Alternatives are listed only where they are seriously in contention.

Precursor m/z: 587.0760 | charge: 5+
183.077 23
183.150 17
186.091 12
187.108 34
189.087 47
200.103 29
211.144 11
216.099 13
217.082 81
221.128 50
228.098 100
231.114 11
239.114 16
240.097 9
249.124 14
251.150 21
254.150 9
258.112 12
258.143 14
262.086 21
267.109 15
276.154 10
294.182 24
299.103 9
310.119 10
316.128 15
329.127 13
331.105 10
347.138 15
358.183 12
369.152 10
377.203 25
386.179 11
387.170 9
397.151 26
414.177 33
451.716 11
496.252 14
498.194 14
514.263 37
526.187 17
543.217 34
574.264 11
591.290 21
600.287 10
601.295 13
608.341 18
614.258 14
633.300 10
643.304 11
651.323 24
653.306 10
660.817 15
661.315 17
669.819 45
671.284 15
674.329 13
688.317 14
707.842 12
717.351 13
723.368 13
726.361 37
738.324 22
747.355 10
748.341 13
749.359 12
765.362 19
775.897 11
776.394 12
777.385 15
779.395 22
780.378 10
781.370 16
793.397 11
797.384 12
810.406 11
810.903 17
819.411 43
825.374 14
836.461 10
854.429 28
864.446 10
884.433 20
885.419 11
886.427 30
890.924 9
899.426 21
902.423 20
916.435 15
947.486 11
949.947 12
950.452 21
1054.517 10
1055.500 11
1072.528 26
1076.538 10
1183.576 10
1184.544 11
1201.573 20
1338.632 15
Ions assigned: b2+ (228.10), y11++ (669.82), y14++ (819.41), y12++ (726.36), y4+ (514.26), b4+ (543.22), internal SV (187.11), b3+ (414.18), a2+ (200.10), y9+ (1072.53), b3-NH3+ (397.15), y3+ (377.20), y5+ (651.32), y16++ isotope (950.45), internal TC[+57.0215] (262.09), y15++ (899.43), internal LH (251.15), y7+ (902.42), y10+ (1201.57), y6+ (765.36), y14-NH3++ (810.90), y11-H2O++ isotope (661.32), internal HT (239.11), internal C[+57.0215]SV (347.14), internal HE (267.11), internal WE (316.13), y11+ (1338.63), b6+ (671.28), y11-H2O++ (660.82), y2-H2O+ (258.14), b5+ (614.26), y4-H2O+ (496.25), y4-NH3++ (249.12), internal NT (216.10), internal C[+57.0215]SV-H2O (329.13), y12-H2O++ (717.35), y6-NH3+ (748.34), y10++ (601.30), y9+++ (358.18), y16++ (949.95), y13++ isotope (776.39), y7++ (451.72), y14-H2O++ (810.41), y10-NH3+ (1184.54), a3+ (386.18), y13++ (775.90), y9-NH3+ (1055.50), y2+ (276.15), y9-H2O+ (1054.52), y6-H2O+ (747.36)
Proposed peptide: [+26.0157]-SNWEAGNTFTC[+57.0215]SVLHEGLHNHHTEK
Confidence: good, 90%
Other contenders: nothing close
Modifications: an acetaldehyde adduct on the N-terminus and carbamidomethylation on C11
Monoisotopic mass: 2930.3154 Da
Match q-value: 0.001

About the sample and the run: Enzymatic digestion was performed using trypsin. The peptide ions were fragmented by HCD; the mass spectrometer was Q Exactive.